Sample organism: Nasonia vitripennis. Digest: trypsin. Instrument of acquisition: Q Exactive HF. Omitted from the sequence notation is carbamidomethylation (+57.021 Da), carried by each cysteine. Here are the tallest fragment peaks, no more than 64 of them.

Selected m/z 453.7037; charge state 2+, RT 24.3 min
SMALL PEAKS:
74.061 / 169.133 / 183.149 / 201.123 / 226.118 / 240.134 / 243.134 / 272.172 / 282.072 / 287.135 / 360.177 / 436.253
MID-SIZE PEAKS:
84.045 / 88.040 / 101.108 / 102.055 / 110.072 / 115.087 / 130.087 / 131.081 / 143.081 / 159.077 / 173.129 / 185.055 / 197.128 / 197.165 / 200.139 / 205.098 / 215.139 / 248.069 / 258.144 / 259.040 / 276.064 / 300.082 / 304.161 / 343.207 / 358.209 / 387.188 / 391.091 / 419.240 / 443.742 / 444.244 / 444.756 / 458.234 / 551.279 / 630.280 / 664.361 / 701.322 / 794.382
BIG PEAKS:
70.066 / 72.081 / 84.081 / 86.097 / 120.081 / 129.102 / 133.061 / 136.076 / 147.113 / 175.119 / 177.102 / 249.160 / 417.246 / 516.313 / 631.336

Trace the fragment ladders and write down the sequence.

The neutral mass calculated from the precursor m/z 453.7037 and charge 2+ is 905.393 Da.

With water plus a proton (19.018) as the starting point, the y ladder from the C-terminus reads:
y1 175.119: +156.101 = R
y2 304.161: +129.042 = E
y3 417.246: +113.085 = L/I
y4 516.313: +99.067 = V
y5 631.336: +115.023 = D
Step from the last y ion to MH+: 275.06 = possibly C(+57.02) + D (order not shown)

b ladder (N-terminus first), start = proton (1.007):
b2 276.064: +275.057 = possibly C(+57.02) + D (order not shown)
b3 391.091: +115.027 = D

These singly charged ions give only part of the sequence: [275.057]DVLER. L stands for leucine or isoleucine, which have the same mass.

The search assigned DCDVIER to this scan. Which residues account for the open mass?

The gap of 275.057 is DC(+57.02), calculated 275.058.
The whole peptide comes to 905.391 Da, against 905.393 measured.

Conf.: very strong, 99%
Marked peaks: immonium V at 72.081, immonium E-H2O at 84.045, immonium L/I at 86.097, a1 at 88.040, immonium E at 102.055, y1 at 175.119, a2 at 248.069, b2 at 276.064, y2-NH3 at 287.135, y2 at 304.161, y6-H2O^2 at 387.188, b3 at 391.091, y3 at 417.246, y4 at 516.313, y5 at 631.336